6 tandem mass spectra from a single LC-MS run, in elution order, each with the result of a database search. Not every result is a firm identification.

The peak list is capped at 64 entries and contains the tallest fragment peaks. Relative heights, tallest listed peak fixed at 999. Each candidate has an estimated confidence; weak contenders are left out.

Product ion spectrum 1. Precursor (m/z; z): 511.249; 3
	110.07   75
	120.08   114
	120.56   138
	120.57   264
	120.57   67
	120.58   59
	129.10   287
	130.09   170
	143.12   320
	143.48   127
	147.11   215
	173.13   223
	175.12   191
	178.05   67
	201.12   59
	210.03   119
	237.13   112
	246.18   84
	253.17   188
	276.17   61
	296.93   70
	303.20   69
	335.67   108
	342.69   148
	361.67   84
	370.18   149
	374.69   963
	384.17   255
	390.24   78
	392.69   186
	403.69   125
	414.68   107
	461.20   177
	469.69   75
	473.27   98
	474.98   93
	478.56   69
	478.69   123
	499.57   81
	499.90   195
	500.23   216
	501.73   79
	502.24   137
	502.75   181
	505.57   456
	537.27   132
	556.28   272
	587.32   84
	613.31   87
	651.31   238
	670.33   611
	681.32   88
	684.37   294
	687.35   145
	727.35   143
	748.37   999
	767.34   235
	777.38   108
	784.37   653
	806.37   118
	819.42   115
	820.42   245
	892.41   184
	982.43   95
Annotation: y1 (147.11) | y2 (246.18) | y3 (303.20) | y4 (390.24) | y5 (537.27) | y6 (651.31) | y7 (748.37) | y7^2 (374.69) | y12^2 (681.32) | b4 (556.28) | b5 (670.33) | b5^2 (335.67) | b6 (784.37) | b6^2 (392.69) | y1-H2O (129.10) | y1-NH3 (130.09) | y5-CH4SO (473.27) | y6-CH4SO (587.32) | y7-CH4SO (684.37) | y7-CH4SO^2 (342.69) | b6-NH3 (767.34) | b6-NH3^2 (384.17) | a1 (143.12) | precursor-NH3^3 (505.57)
Interpretation: (+57.02)-IRNDNNPNM(+15.99)SGVK
Posterior probability: 55%
Other contenders: IRND(+57.02)NNPNM(+15.99)SGVK (prob. 25%)
The peaks do not settle the modification site.
Protein: Chromosome condensation protein dpy-27 (dpy-27, P48996)
Location: 771-783
Species: Caenorhabditis elegans
Neutral mass: 1530.725 Da

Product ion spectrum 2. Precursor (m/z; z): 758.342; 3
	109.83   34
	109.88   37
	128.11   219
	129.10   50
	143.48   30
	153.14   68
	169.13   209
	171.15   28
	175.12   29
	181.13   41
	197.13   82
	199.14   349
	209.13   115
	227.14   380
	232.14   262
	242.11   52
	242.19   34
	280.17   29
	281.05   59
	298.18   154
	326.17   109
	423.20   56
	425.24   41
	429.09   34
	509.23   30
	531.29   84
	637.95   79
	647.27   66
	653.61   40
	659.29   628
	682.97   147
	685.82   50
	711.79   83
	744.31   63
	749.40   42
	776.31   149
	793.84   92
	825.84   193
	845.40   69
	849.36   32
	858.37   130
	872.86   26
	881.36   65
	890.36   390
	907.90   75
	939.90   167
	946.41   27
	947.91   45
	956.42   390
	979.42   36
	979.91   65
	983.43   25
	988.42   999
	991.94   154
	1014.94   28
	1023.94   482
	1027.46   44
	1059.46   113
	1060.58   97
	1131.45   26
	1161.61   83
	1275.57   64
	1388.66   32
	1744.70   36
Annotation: y1 (175.12) | y2 (232.14) | y7 (845.40) | y7^2 (423.20) | y9^2 (509.23) | y11^2 (647.27) | y12^2 (711.79) | y13^2 (776.31) | y14^2 (825.84) | y15^2 (890.36) | y16^2 (939.90) | y17^2 (988.42) | y17^3 (659.29) | y18^2 (1023.94) | y18^3 (682.97) | y19^2 (1059.46) | b2 (227.14) | b3 (298.18) | y13-CH4SO^2 (744.31) | y14-CH4SO^2 (793.84) | y15-CH4SO^2 (858.37) | y15-H2O^2 (881.36) | y16-CH4SO^2 (907.90) | y17-CH4SO^2 (956.42) | y17-H2O^2 (979.42) | y17-NH3^2 (979.91) | y18-CH4SO^2 (991.94) | y18-H2O^2 (1014.94) | y19-CH4SO^2 (1027.46) | b2-H2O (209.13) | b3-H2O (280.17) | a1 (128.11) | a2 (199.14) | int(PV-CO) (169.13) | int(PV) (197.13) | int(PVE) (326.17) | int(PVEV) (425.24)
Interpretation: (+42.01)-LAAPVEVEEM(+15.99)EGDNNRNDGR
Posterior probability: 80%
Neutral mass: 2272.004 Da

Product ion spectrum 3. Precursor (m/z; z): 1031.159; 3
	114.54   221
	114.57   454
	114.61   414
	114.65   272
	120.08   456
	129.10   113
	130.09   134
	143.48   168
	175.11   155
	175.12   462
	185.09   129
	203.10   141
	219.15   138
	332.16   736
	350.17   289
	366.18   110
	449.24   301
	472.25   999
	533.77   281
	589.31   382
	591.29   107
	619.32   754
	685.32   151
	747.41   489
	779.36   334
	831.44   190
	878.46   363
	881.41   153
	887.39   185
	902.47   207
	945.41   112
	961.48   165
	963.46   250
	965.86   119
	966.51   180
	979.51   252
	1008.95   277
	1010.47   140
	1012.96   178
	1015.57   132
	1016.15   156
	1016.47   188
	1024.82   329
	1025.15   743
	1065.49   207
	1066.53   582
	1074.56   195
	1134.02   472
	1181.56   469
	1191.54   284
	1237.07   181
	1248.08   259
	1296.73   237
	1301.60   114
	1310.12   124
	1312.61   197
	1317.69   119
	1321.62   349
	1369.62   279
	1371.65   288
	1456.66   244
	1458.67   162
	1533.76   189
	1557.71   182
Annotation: y1 (175.12) | y4 (472.25) | y5 (619.32) | y6 (747.41) | y7 (878.46) | y8 (979.51) | y9 (1066.53) | y9^2 (533.77) | y10 (1181.56) | y10^2 (591.29) | y11 (1312.61) | y12 (1369.62) | y12^2 (685.32) | y13 (1456.66) | y14 (1557.71) | y14^2 (779.36) | y16^2 (887.39) | y18^2 (1008.95) | y19^2 (1065.49) | y20^2 (1134.02) | y21^2 (1191.54) | y22^2 (1248.08) | y23^2 (1321.62) | y25^3 (963.46) | b2 (203.10) | b3 (350.17) | b4 (449.24) | b8 (961.48) | b9 (1074.56) | b11 (1317.69) | b13 (1533.76) | b18^2 (1012.96) | b23^2 (1310.12) | b26^2 (1458.67) | b2-H2O (185.09) | b3-H2O (332.16) | b16-NH3^2 (881.41) | b23-NH3^2 (1301.60) | a2 (175.11) | precursor-H2O^3 (1024.82) | precursor-NH3^3 (1025.15) | int(LDH) (366.18) | Imm-F (120.08)
Interpretation: TTFVFLDHLKDTDTSGMDSTMKFPAER at M+1
Posterior probability: 99%
Modifications: none
Share of listed intensity explained: 75%
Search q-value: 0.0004
Protein: Chromosome condensation protein dpy-27 (dpy-27, P48996)
Location: 675-701
Species: Caenorhabditis elegans
Neutral mass: 3090.455 Da (M+1 peak)

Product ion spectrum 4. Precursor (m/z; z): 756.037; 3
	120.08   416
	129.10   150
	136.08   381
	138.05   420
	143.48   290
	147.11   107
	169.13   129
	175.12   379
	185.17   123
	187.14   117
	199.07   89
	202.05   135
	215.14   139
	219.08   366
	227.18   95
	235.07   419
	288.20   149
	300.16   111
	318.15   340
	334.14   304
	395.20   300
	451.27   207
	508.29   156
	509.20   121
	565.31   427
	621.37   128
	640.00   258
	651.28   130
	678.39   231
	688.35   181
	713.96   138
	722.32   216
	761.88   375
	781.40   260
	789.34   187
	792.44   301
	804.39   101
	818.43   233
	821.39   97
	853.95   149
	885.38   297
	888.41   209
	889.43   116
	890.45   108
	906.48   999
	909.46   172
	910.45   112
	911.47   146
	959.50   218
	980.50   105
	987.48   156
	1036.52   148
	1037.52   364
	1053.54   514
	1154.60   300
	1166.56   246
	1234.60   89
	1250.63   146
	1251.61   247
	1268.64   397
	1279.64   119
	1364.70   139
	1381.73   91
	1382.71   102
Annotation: y1 (175.12) | y2 (288.20) | y3 (451.27) | y4 (565.31) | y5 (678.39) | y6 (792.44) | y7 (906.48) | y8 (1053.54) | y9 (1154.60) | y10 (1268.64) | y11 (1381.73) | y15^2 (910.45) | b2 (235.07) | b3 (334.14) | b6 (651.28) | b7 (722.32) | b8 (885.38) | y8-NH3 (1036.52) | y10-H2O (1250.63) | y10-NH3 (1251.61) | y11-NH3 (1364.70) | b8-CH4SO (821.39) | int(M(+15.99)A) (219.08) | int(IGM(+15.99)) (318.15) | Imm-F (120.08) | Imm-Y (136.08)
Interpretation: AM(+31.99)VIGM(+15.99)AYLNTFNNLNYLR
Posterior probability: 90%
Modifications: dioxidation on M2 and oxidation on M6
Share of listed intensity explained: 54%
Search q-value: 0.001
Protein: Chromosome condensation protein dpy-27 (dpy-27, P48996)
Location: 310-328
Species: Caenorhabditis elegans
Neutral mass: 2265.089 Da

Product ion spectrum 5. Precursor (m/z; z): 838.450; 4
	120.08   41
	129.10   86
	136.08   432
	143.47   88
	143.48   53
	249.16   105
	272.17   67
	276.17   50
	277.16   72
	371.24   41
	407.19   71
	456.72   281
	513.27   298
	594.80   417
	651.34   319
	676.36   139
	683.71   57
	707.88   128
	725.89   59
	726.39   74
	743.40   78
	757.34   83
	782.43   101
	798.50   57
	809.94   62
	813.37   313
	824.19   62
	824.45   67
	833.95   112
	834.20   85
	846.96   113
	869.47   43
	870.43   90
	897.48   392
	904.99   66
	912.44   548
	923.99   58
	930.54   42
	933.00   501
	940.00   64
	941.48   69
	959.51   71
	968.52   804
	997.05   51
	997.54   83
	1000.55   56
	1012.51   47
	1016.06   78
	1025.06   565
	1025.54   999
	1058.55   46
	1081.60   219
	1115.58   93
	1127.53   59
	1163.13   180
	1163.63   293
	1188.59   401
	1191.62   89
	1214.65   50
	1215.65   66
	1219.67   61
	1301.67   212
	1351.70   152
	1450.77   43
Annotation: y2 (272.17) | y3 (371.24) | y20^2 (1163.63) | b7 (813.37) | b7^2 (407.19) | b8 (912.44) | b8^2 (456.72) | b9^2 (513.27) | b10 (1188.59) | b10^2 (594.80) | b11 (1301.67) | b11^2 (651.34) | b12^2 (707.88) | b13^2 (743.40) | y7-NH3 (897.48) | precursor-H2O^4 (833.95) | int(IY-CO) (249.16) | int(IY) (277.16) | Imm-Y (136.08) | precursor-H2O^4 isotope (834.20)
Interpretation: DRPSVEEVIYLLAATELVHVDSDK(+58.01)NKVPR
Posterior probability: 15%
Other contenders: DRPSVEEVIYLLAATELVHVDSDKNK(+58.01)VPR (prob. 15%)
The peaks do not settle the modification site.
Neutral mass: 3349.771 Da

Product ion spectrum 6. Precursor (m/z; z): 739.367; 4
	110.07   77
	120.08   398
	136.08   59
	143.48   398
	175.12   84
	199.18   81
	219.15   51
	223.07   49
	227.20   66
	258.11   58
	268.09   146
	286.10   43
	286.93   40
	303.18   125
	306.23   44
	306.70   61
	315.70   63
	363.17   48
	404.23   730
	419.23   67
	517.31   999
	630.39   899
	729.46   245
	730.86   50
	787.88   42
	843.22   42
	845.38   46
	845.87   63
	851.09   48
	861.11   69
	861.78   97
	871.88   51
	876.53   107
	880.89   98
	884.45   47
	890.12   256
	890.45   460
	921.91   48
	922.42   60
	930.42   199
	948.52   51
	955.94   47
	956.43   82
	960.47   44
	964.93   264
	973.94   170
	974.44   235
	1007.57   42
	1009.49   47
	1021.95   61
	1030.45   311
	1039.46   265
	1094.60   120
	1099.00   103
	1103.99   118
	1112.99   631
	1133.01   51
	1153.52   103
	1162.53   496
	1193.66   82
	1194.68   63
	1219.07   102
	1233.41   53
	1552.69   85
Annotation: y1 (175.12) | y2 (303.18) | y3 (404.23) | y4 (517.31) | y5 (630.39) | y5^2 (315.70) | y6 (729.46) | y7 (876.53) | y8 (1007.57) | y9 (1094.60) | y10 (1193.66) | y23^3 (861.11) | y24^3 (890.12) | b15^2 (845.87) | b18^2 (974.44) | y5-H2O^2 (306.70) | b17-H2O^2 (921.91) | b17-NH3^2 (922.42) | Imm-H (110.07) | Imm-F (120.08) | y24^3 isotope (890.45)
Interpretation: (+43.01)-NESGEDHSVDVELVHAVSMFVILTQR
Posterior probability: 85%
Modifications: carbamylation on the N-terminus
Share of listed intensity explained: 51%
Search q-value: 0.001
Protein: Condensin complex subunit 1 (dpy-28, Q9U2M1)
Location: 135-160
Species: Caenorhabditis elegans
Neutral mass: 2953.439 Da

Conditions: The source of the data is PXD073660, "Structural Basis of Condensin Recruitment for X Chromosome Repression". Species sampled: Caenorhabditis elegans. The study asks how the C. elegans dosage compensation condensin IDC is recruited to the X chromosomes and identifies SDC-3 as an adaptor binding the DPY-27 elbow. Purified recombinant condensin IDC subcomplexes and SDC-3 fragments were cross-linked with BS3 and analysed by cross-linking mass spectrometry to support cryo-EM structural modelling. Sample conditions: treatment: BS3 cross-linking; dose: 0.5 mM BS3; extract: in-gel trypsin digest of cross-linked bands. The protease used was trypsin. The instrument used was Orbitrap Ascend.